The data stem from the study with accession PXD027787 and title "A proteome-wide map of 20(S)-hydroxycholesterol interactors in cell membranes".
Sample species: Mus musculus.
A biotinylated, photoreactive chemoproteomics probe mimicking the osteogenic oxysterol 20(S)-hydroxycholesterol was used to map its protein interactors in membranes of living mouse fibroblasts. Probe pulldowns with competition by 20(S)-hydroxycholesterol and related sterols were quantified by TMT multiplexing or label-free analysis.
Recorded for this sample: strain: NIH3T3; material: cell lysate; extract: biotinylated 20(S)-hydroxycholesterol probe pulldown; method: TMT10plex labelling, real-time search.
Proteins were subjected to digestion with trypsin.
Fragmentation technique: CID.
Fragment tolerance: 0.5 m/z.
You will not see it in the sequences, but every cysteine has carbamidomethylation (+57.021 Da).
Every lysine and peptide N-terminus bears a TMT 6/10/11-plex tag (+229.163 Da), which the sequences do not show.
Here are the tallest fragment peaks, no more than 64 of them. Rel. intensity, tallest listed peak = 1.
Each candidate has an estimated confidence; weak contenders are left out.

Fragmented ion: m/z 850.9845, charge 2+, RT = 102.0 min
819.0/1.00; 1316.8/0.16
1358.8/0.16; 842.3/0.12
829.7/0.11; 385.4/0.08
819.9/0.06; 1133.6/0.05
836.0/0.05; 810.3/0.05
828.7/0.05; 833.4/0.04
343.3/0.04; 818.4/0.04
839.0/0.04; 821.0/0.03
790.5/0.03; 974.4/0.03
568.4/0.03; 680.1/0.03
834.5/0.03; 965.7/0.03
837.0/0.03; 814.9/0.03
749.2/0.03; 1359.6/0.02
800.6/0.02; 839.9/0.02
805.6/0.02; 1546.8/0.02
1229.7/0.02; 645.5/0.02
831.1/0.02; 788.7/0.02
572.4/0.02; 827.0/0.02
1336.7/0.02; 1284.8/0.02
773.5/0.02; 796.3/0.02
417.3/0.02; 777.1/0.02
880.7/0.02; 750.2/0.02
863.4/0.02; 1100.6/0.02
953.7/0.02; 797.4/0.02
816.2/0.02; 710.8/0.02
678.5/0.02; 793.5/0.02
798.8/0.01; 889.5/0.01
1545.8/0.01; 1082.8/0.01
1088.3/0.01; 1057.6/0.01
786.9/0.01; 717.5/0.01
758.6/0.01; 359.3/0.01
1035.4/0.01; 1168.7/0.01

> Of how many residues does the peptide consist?
A total of 13 residues.

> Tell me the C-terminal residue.
The residue is arginine (R).

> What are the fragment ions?
* 385.4 = y3
* 965.7 = y8
* 1133.6 = y10
* 1358.8 = y12
* 680.1 = y12++
* 343.3 = b1
* 568.4 = b3
* 1316.8 = b10
* 842.3 = precursor-H2O++
* 1359.6 = y12 isotope

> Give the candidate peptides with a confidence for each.
LPQPAHVQTDPLR
Match probability: 98%